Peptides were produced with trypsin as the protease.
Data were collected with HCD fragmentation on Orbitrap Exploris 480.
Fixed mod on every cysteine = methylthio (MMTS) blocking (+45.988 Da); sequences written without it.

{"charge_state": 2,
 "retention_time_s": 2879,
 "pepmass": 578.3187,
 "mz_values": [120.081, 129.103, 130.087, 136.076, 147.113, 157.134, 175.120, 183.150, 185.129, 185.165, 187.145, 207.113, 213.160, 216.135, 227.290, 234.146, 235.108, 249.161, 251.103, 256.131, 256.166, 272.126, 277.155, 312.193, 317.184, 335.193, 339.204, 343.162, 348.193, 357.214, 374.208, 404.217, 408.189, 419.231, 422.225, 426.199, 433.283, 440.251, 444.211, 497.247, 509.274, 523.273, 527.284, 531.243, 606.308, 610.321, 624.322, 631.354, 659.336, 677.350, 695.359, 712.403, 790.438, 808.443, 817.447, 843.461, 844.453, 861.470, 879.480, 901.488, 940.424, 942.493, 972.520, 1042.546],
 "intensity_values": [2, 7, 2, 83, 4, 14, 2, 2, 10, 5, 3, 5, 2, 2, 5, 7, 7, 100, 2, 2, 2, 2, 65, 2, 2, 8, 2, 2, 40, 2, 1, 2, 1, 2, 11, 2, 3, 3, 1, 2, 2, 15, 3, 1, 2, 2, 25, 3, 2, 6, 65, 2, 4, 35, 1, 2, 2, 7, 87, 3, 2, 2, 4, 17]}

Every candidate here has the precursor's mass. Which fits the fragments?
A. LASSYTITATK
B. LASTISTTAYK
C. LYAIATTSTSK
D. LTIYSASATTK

C.

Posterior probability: 99%
Fragment assignments: 147.113 = y1, 234.146 = y2, 335.193 = y3, 422.225 = y4, 523.273 = y5, 624.322 = y6, 695.359 = y7, 808.443 = y8, 879.480 = y9, 1042.546 = y10, 277.155 = b2, 348.193 = b3, 129.103 = y1-H2O, 130.087 = y1-NH3, 216.135 = y2-H2O, 317.184 = y3-H2O, 404.217 = y4-H2O, 606.308 = y6-H2O, 677.350 = y7-H2O, 790.438 = y8-H2O, 861.470 = y9-H2O, 249.161 = a2, 157.134 = internal-AI-CO, 185.129 = internal-AI, 207.113 = internal-YA-CO, 235.108 = internal-YA, 256.166 = internal-AIA, 357.214 = internal-AIAT, 419.231 = internal-YAIA, 136.076 = immonium Y